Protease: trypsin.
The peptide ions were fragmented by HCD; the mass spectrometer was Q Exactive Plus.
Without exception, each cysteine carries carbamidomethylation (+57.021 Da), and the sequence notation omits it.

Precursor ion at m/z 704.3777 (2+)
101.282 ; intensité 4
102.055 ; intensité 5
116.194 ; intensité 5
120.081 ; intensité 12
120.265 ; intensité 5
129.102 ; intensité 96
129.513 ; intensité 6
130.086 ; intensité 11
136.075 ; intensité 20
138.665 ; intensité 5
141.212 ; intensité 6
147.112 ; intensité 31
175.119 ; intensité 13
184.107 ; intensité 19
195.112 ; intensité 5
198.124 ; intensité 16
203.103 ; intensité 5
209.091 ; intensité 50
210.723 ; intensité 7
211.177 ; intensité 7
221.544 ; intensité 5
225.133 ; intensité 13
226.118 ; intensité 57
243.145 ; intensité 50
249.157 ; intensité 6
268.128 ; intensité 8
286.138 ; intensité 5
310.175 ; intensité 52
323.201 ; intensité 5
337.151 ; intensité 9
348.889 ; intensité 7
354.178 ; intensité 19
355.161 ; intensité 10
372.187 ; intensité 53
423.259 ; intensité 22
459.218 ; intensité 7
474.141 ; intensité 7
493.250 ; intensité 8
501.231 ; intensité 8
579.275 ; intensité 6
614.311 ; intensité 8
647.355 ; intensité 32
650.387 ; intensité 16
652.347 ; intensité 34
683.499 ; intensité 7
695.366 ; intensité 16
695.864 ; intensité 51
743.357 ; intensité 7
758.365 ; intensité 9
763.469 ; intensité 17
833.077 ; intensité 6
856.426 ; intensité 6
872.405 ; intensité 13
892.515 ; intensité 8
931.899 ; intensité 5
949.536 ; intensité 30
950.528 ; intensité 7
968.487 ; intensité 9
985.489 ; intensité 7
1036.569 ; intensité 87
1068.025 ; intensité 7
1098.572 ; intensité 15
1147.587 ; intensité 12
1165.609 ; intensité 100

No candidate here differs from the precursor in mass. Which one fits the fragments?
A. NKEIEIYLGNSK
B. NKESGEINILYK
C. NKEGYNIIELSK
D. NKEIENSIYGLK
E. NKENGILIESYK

NKESGEINILYK, candidate B. Ion matches (b and y): 7 for A, 18 for B, 6 for C, 7 for D and 8 for E.

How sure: firm
Annotation: immonium E = 102.055, y1-H2O = 129.102, y1-NH3 = 130.086, immonium Y = 136.075, y1 = 147.112, b2-H2O = 225.133, b2-NH3 = 226.118, b2 = 243.145, y2 = 310.175, b3-H2O = 354.178, b3-NH3 = 355.161, b3 = 372.187, y3 = 423.259, b4 = 459.218, b9++ = 493.250, y11++ = 647.355, y5 = 650.387, parent-H2O++ = 695.366, parent-NH3++ = 695.864, b7 = 758.365, y6 = 763.469, b8 = 872.405, y7 = 892.515, y8 = 949.536, b9 = 985.489, y9 = 1036.569, b10 = 1098.572, y10-H2O = 1147.587, y10 = 1165.609